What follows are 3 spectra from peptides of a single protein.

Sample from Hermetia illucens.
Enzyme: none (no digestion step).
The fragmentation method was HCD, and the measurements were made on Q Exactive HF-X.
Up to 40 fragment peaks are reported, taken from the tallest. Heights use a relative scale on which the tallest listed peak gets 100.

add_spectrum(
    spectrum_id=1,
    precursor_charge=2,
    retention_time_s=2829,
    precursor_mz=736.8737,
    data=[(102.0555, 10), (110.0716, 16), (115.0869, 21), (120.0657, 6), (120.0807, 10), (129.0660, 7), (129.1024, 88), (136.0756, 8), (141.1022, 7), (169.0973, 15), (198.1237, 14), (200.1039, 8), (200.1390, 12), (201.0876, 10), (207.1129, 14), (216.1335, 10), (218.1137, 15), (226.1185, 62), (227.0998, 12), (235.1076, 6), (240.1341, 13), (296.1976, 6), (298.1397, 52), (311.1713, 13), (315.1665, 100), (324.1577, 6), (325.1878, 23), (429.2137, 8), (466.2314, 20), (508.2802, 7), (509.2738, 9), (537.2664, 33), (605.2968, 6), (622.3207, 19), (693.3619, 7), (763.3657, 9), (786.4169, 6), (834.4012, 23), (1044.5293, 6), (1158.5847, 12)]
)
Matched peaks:
y2 +QA: 218.11
y3 +P: 315.17
y4 +N: 429.21
b2 +AP: 169.10
b3 +E: 298.14
b5 +PA: 466.23
b6 +A: 537.27
b8 +PE: 763.37
b9 +A: 834.40
b11 +PL: 1044.53
b12 +N: 1158.58
y2-H2O: 200.10
y2-NH3: 201.09
y6-NH3: 622.32
y7-NH3: 693.36
a2: 141.10
a6: 509.27
internal-PQ-CO: 198.12
internal-PQ: 226.12
internal-PAA: 240.13
internal-PEP: 324.16
internal-PLN: 325.19
internal-PEAPL: 508.28
immonium E: 102.06
ID: APEPAAPEAPLNPQA (99%)

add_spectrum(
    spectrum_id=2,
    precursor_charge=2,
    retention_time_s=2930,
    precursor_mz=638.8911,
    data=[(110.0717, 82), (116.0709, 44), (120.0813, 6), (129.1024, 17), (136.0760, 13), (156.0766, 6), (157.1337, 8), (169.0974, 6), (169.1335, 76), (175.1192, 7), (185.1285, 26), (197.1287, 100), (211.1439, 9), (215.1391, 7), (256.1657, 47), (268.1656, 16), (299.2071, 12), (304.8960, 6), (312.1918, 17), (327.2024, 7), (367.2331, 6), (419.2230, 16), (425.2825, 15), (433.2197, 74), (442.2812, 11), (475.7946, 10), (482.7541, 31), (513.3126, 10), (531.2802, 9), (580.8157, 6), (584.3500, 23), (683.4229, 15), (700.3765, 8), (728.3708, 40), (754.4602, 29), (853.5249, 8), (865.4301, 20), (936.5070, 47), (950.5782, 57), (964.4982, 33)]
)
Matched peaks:
y1 +R: 175.12
y4 +PAV: 442.28
y5 +A: 513.31
y6 +A: 584.35
y7 +V: 683.42
y8 +A: 754.46
y9 +V: 853.52
y10 +P: 950.58
y10 2+: 475.79
b2 +LA: 185.13
b3 +A: 256.17
b4 +A: 327.20
a2: 157.13
a4: 299.21
internal-APV: 268.17
internal-PVAV: 367.23
ID: LAAAPVAVAAPAVR (99%)

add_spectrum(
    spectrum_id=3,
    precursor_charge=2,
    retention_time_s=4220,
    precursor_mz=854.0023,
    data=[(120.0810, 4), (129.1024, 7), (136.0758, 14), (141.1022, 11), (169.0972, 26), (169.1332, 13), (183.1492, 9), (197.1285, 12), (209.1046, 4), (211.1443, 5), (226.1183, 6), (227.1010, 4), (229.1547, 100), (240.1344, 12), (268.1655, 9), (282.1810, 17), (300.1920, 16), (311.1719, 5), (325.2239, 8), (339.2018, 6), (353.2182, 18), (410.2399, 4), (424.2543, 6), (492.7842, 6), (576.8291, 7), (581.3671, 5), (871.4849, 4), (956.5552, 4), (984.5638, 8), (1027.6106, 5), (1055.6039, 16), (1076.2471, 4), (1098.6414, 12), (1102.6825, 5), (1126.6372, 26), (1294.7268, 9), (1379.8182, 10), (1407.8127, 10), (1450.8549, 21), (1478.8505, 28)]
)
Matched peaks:
y2 +PL: 229.15
y3 +A: 300.19
y6 +PAI: 581.37
b3 +AAP: 240.13
b4 +V: 339.20
b5 +A: 410.24
b9: 871.48
b10 +L: 984.56
b10 2+: 492.78
b11 +A: 1055.60
b12 +A: 1126.64
b14 +PA: 1294.73
b15 +I: 1407.81
b16 +A: 1478.85
y2-H2O: 211.14
y3-H2O: 282.18
y15-NH3: 1450.85
a11: 1027.61
a12: 1098.64
a15: 1379.82
internal-AP-CO: 141.10
internal-AP: 169.10
internal-PV-CO: 169.13
internal-PV: 197.13
internal-APV: 268.17
internal-AAPA: 311.17
internal-LAAP: 353.22
immonium Y: 136.08
ID: AAPVAYAARLAAPAIAPL (98%)

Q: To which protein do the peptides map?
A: Calphotin-like (HERILL_LOCUS5707, A0A7R8UL47).

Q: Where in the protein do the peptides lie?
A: LAAAPVAVAAPAVR (177-190), AAPVAYAARLAAPAIAPL (229-246), APEPAAPEAPLNPQA (312-326).

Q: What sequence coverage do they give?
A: 12%, that is 47 of 387 residues.